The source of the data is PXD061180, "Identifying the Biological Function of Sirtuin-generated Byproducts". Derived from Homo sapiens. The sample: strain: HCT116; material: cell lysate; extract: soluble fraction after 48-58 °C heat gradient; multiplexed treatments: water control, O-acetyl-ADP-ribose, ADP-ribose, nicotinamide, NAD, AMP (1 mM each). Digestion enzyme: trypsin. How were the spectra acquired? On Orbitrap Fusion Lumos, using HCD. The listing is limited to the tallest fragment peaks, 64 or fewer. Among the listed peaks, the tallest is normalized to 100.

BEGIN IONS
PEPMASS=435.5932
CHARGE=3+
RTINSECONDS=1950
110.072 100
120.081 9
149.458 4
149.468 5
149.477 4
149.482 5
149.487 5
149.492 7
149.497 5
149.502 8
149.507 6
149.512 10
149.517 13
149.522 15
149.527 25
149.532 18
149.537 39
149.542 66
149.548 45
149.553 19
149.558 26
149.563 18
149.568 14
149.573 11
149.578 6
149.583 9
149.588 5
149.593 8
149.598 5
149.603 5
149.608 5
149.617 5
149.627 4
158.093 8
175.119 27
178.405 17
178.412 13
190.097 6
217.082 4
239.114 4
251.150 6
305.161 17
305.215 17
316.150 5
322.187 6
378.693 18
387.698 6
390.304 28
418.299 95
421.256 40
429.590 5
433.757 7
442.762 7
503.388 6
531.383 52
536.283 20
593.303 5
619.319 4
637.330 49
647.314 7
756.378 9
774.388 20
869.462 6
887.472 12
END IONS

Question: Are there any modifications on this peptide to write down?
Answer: Yes, the peptide has a TMTpro tag on the N-terminus.

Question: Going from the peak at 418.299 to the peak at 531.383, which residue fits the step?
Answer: The residue mass of leucine or isoleucine (L/I) is 113.084, which matches the gap of 113.084.

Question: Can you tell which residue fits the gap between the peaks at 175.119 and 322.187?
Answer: Spacing 147.068 -> phenylalanine (F), residue mass 147.068.

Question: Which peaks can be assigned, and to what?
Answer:
y1+: 175.119
y2+: 322.187
y3+: 421.256
y4+: 536.283
y5+: 637.330
y6+: 774.388
y6++: 387.698
y7+: 887.472
b1+: 418.299
b2+: 531.383
b5++: 442.762
y1-NH3+: 158.093
y2-NH3+: 305.161
y5-H2O+: 619.319
y6-H2O+: 756.378
y6-H2O++: 378.693
y7-H2O+: 869.462
b5-H2O++: 433.757
a1+: 390.304
a2+: 503.388
prec-H2O+++: 429.590
int. TD: 217.082
int. HT: 239.114
int. IH: 251.150
int. TDV: 316.150
Imm-H: 110.072
Imm-F: 120.081
tag ion: 305.215

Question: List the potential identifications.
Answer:
  (+304.21)-IIHTDVFR | 0.99

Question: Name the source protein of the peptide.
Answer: Transmembrane 9 superfamily member 1 (TM9SF1, O15321), residues 292 to 299.

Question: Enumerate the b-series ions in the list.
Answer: b1, b2 and b5.

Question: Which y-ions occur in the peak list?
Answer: y1, y2, y3, y4, y5, y6 and y7.

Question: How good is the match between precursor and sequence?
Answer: Since the calculated m/z is 435.5930, the error works out to +0.4 ppm.